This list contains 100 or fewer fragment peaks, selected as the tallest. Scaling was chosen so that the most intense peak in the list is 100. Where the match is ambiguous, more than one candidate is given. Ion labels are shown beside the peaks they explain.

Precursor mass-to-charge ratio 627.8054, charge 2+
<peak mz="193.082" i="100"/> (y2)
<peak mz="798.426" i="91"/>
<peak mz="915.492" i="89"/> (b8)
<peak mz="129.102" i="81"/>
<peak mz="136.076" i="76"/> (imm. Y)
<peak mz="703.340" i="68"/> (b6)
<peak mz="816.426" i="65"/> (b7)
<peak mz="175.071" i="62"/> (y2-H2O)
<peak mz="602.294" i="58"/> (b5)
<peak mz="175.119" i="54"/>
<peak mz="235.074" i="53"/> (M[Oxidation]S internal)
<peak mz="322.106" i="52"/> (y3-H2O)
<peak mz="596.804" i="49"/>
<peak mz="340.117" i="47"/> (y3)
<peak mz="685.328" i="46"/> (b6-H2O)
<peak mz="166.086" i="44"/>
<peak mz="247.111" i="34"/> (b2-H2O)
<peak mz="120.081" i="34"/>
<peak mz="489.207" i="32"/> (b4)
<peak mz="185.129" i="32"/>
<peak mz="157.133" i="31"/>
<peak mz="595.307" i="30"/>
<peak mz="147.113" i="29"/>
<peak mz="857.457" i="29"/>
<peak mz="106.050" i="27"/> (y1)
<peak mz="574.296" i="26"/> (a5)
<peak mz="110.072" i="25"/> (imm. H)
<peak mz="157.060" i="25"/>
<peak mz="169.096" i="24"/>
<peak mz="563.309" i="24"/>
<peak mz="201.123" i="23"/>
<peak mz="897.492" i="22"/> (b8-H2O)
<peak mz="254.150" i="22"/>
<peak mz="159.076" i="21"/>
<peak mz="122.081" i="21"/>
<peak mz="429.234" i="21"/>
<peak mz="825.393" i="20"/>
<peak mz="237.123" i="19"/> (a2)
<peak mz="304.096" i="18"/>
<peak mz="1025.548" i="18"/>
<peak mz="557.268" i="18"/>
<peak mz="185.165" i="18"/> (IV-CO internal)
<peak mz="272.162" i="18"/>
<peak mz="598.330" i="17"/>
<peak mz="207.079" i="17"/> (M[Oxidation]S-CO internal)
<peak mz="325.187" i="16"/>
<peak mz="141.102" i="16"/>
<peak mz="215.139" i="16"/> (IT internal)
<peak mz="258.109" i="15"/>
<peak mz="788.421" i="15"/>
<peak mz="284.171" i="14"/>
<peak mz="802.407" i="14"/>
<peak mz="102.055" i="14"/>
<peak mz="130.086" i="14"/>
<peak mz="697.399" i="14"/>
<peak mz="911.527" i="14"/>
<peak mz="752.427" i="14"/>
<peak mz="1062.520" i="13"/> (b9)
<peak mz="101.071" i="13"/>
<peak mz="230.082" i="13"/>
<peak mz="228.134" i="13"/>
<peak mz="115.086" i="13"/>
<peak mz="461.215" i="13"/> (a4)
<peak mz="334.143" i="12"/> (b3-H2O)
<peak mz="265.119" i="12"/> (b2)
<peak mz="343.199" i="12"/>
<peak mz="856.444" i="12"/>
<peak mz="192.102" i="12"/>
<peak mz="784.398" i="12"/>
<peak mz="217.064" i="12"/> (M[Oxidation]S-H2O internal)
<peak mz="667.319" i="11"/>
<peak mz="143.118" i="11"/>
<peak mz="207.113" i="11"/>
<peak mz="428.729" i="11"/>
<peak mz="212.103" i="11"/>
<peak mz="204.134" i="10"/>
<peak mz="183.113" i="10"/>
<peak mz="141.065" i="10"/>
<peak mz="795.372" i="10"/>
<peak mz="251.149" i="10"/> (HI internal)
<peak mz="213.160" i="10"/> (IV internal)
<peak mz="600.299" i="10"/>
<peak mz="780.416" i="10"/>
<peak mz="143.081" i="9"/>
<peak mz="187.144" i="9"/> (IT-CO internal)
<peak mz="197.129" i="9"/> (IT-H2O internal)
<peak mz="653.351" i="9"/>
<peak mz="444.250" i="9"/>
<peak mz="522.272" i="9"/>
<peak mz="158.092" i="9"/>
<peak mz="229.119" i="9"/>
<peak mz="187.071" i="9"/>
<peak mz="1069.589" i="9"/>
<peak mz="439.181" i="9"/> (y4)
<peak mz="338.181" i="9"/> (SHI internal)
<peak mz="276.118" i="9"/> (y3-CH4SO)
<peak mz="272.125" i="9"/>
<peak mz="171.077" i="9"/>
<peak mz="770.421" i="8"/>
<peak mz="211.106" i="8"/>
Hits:
1) YTSHITIVM[Oxidation]SS - 99%
Modified residues: oxidation on M9
Intensity explained: 46%
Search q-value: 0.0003
Measured neutral mass: 1253.596 Da

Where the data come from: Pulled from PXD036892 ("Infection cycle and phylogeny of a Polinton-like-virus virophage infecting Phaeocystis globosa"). The sample: method: Q Exactive HF. Digestion of the proteins employed trypsin. The data were collected using HCD fragmentation.